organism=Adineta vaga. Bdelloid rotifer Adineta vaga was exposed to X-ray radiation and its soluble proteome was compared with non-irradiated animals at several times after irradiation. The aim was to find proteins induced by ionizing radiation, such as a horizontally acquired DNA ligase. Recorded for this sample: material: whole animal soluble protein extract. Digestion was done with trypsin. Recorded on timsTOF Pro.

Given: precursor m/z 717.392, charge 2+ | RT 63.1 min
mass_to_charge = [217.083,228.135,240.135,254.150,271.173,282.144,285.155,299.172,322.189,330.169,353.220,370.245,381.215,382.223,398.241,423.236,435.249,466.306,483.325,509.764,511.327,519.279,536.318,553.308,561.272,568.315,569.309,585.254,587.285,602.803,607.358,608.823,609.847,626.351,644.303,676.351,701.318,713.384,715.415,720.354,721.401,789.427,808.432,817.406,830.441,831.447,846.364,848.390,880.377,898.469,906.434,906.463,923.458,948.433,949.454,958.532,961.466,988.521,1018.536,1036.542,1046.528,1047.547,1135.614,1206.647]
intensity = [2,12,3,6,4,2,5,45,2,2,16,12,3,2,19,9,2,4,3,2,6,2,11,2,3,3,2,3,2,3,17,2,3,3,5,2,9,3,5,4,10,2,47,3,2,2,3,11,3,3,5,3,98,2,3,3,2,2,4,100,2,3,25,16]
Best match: LNAVIDSNALTFR (99%)
Modified residues: none; Monoisotopic mass: 1432.7674 Da; Share of listed intensity explained: 77%; Cleavages seen: 10 of 12; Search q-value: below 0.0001; Precursor neutral mass: 1432.769 Da; Residues the ladder does not order: L1-N2, F12-R13
Fragment ions: 228.14 is b2; 271.17 is a3; 282.14 is b3-NH3; 285.16 is internal-NAV; 299.17 is b3; 322.19 is y2; 370.25 is a4; 381.22 is b4-NH3; 398.24 is b4; 423.24 is y3; 509.76 is y9-H2O++; 511.33 is b5; 536.32 is y4; 568.32 is y10++; 607.36 is y5; 626.35 is b6; 713.38 is b7; 721.40 is y6; 808.43 is y7; 898.47 is b9; 906.43 is y8-NH3; 923.46 is y8; 1018.54 is y9-H2O; 1036.54 is y9; 1135.61 is y10; 1206.65 is y11